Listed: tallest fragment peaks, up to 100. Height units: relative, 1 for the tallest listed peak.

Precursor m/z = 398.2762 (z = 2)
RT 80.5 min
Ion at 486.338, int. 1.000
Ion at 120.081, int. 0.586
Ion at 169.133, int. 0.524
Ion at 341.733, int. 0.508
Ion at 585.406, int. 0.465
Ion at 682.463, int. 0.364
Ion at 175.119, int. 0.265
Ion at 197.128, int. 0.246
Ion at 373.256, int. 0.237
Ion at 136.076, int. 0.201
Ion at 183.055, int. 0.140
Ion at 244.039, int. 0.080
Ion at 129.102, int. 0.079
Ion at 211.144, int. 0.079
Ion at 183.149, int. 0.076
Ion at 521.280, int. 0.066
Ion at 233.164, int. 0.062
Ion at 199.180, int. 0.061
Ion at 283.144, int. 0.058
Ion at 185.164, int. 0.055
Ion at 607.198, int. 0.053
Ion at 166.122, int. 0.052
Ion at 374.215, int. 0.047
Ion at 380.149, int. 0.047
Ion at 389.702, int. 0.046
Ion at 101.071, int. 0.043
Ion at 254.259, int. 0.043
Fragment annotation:
| m/z | ion |
|---|---|
| 175.119 | y1+ +R |
| 373.256 | y3+ +VV |
| 486.338 | y4+ +L |
| 585.406 | y5+ +V |
| 682.463 | y6+ +P |
| 341.733 | y6++ |
| 211.144 | b2+ +IP |
| 183.149 | a2+ |
| 169.133 | PV-CO internal |
| 197.128 | PV internal |
Call: IPVLVVR
Conf.: uncertain, 50%
Could also be: LPVLVVR (uncertain, 50%)

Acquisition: Protein digestion was performed with trypsin. Instrument: Q Exactive HF.